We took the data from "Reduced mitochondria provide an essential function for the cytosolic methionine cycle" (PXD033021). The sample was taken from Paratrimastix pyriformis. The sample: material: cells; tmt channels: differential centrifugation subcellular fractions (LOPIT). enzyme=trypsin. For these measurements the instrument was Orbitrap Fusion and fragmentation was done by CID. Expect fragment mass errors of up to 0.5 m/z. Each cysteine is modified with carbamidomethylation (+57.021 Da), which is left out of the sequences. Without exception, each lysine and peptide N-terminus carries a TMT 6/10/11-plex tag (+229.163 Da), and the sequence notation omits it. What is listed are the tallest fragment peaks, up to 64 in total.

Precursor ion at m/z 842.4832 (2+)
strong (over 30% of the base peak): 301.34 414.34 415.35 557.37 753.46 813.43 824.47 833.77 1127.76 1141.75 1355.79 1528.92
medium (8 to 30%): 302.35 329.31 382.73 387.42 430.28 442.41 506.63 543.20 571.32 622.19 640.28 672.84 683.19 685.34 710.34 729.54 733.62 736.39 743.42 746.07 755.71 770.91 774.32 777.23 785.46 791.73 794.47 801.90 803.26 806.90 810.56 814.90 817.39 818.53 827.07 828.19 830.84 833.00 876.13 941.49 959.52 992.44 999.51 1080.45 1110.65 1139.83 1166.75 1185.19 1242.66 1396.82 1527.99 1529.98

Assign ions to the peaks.
430.28 [y4+], 543.20 [y5+], 743.42 [y7+], 999.51 [y9+], 1127.76 [y10+], 1242.66 [y11+], 622.19 [y11++], 1355.79 [y12+], 329.31 [b1+], 442.41 [b2+], 557.37 [b3+], 685.34 [b4+], 813.43 [b5+], 941.49 [b6+], 1141.75 [b8+], 1396.82 [b11+], 1110.65 [y10-NH3+], 301.34 [a1+], 414.34 [a2+], 785.46 [a5+], 833.77 [parent-H2O++]

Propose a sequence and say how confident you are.
VLDQQQAELAALR
Conf.: very high, 99%
Could also be: -

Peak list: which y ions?
y4, y5, y7, y9, y10, y11 and y12.

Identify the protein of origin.
Uncharacterized protein (PAPYR_6525, A0ABQ8UKM1), residues 503 to 515.

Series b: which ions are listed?
b1, b2, b3, b4, b5, b6, b8 and b11.

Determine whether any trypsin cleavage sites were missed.
Missed cleavages: none.